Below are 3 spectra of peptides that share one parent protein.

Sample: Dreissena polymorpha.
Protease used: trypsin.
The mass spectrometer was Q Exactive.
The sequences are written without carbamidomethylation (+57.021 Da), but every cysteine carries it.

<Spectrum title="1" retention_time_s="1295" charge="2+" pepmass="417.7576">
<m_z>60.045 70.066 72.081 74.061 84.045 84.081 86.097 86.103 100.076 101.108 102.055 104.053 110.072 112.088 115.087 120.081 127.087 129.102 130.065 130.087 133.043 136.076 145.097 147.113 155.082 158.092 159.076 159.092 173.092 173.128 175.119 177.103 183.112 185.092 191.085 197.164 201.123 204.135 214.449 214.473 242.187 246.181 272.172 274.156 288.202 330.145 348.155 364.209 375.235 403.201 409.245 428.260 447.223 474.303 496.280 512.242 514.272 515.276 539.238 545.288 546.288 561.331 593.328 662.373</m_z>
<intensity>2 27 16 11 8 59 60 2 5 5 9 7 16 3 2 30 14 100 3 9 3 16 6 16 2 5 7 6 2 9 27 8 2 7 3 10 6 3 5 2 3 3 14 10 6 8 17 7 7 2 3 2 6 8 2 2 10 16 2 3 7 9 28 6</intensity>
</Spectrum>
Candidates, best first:
- KIPSYVK (0.98)
Peaks accounted for:
| m/z | ion |
|---|---|
| 147.113 | y(1) |
| 246.181 | y(2) |
| 409.245 | y(3) |
| 496.280 | y(4) |
| 593.328 | y(5) |
| 242.187 | b(2) |
| 129.102 | y(1)-H2O |
| 130.087 | y(1)-NH3 |
| 101.108 | a(1) |
| 330.145 | int(PSY-H2O) |
| 348.155 | int(PSY) |
| 447.223 | int(PSYV) |
| 60.045 | imm(S) |
| 70.066 | imm(P) |
| 72.081 | imm(V) |
| 84.081 | imm(K-NH3) |
| 86.097 | imm(L/I) |
| 136.076 | imm(Y) |

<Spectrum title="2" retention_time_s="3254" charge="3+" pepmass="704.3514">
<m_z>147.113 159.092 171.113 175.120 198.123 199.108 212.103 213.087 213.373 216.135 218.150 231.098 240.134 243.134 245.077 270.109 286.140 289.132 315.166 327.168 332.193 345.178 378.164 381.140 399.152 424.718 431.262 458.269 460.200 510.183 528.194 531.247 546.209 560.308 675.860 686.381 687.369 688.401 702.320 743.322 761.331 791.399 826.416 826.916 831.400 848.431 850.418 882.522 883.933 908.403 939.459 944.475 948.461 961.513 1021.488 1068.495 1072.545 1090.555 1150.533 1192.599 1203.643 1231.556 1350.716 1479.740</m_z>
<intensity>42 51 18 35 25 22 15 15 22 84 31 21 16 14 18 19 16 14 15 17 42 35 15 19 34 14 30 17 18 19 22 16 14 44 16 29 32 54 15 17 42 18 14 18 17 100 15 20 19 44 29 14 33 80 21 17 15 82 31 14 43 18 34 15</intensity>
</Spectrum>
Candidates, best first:
- SKEDATEFLEICKEVNAK (0.99)
Peaks accounted for:
| m/z | ion |
|---|---|
| 147.113 | y(1) |
| 218.150 | y(2) |
| 332.193 | y(3) |
| 431.262 | y(4) |
| 560.308 | y(5) |
| 688.401 | y(6) |
| 848.431 | y(7) |
| 424.718 | y(7)^2 |
| 961.513 | y(8) |
| 1090.555 | y(9) |
| 1203.643 | y(10) |
| 1350.716 | y(11) |
| 675.860 | y(11)^2 |
| 1479.740 | y(12) |
| 826.416 | y(14)^2 |
| 883.933 | y(15)^2 |
| 948.461 | y(16)^2 |
| 216.135 | b(2) |
| 345.178 | b(3) |
| 460.200 | b(4) |
| 531.247 | b(5) |
| 761.331 | b(7) |
| 908.403 | b(8) |
| 1021.488 | b(9) |
| 1150.533 | b(10) |
| 315.166 | y(3)-NH3 |
| 831.400 | y(7)-NH3 |
| 944.475 | y(8)-NH3 |
| 1072.545 | y(9)-H2O |
| 939.459 | y(16)-H2O^2 |
| 198.123 | b(2)-H2O |
| 199.108 | b(2)-NH3 |
| 327.168 | b(3)-H2O |
| 743.322 | b(7)-H2O |
| 213.087 | int(TE-H2O) |
| 231.098 | int(TE) |
| 243.134 | int(LE) |
| 245.077 | int(ED) |
| 289.132 | int(CK) |
| 378.164 | int(TEF) |
| 826.916 | y(14)^2 13C |

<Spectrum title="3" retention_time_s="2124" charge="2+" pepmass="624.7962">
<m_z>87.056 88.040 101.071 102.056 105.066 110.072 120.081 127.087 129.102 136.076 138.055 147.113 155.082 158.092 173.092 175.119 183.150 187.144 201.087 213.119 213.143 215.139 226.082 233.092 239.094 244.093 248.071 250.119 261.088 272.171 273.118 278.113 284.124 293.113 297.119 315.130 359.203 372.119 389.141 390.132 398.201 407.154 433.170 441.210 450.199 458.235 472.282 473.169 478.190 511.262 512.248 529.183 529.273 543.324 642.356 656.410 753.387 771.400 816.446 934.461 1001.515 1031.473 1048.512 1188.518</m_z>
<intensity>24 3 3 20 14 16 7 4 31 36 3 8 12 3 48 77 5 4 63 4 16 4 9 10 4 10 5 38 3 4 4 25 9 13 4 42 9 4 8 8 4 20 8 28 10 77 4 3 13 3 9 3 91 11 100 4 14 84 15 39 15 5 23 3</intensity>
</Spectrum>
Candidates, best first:
- AENYEIAPADR (0.99)
Peaks accounted for:
| m/z | ion |
|---|---|
| 175.119 | y(1) |
| 458.235 | y(4) |
| 529.273 | y(5) |
| 642.356 | y(6) |
| 771.400 | y(7) |
| 934.461 | y(8) |
| 1048.512 | y(9) |
| 201.087 | b(2) |
| 315.130 | b(3) |
| 478.190 | b(4) |
| 158.092 | y(1)-NH3 |
| 273.118 | y(2)-NH3 |
| 441.210 | y(4)-NH3 |
| 511.262 | y(5)-H2O |
| 512.248 | y(5)-NH3 |
| 753.387 | y(7)-H2O |
| 1031.473 | y(9)-NH3 |
| 297.119 | b(3)-H2O |
| 173.092 | a(2) |
| 450.199 | a(4) |
| 226.082 | int(EN-H2O) |
| 244.093 | int(EN) |
| 250.119 | int(NY-CO) |
| 278.113 | int(NY) |
| 284.124 | int(PAD) |
| 293.113 | int(YE) |
| 407.154 | int(ENY) |
| 87.056 | imm(N) |
| 88.040 | imm(D) |
| 102.056 | imm(E) |
| 136.076 | imm(Y) |
Probable second peptide in the scan: SCGQCIAISPR/2 at m/z 624.79, with b(2) 248.071, y(2) 272.171, y(3) 359.203, y(5) 543.324, y(6) 656.410, y(9) 1001.515

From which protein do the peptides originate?
E1 ubiquitin-activating enzyme (DPMN_121144, A0A9D4JP70).

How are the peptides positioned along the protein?
SKEDATEFLEICKEVNAK (344-361), AENYEIAPADR (865-875), KIPSYVK (1015-1021).

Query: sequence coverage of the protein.
36 of 1047 residues covered (3%).